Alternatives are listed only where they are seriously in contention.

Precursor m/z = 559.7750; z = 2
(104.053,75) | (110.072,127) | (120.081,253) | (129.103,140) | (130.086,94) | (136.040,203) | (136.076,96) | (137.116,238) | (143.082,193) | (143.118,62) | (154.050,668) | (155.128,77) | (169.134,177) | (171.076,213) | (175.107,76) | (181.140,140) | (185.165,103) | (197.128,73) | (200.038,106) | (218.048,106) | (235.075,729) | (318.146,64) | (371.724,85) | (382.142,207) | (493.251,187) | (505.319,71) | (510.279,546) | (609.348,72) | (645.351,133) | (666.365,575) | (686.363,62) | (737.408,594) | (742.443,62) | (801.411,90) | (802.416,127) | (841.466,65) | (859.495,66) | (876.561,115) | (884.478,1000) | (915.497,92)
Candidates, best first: {"SM[Oxidation]FAGVPTMR[Label:13C(6)]": "99%"}
Formula: C41[13C]6H77N13O14S2
Error: -0.1 ppm
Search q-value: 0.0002
Measured neutral mass: 1117.535 Da
Order not shown by the fragments: S1-M2, P7-M9
Interpreted peaks: y8 (884.478) | b2 (235.075) | y7 (737.408) | y6 (666.365) | y4 (510.279) | imm(F) (120.081) | b2-CH4SO (171.076) | b3 (382.142) | y4-NH3 (493.251) | int(VP-CO) (169.134) | y1 (181.140) | imm(M) (104.053) | int(VP) (197.128) | y5 (609.348) | b3-CH4SO (318.146)

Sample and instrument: The material is from Homo sapiens. The sample: strain: SNU-1; material: cells; health: stomach cancer; fraction: fraction 7. Digest: trypsin. Which instrument and fragmentation? Q Exactive and HCD.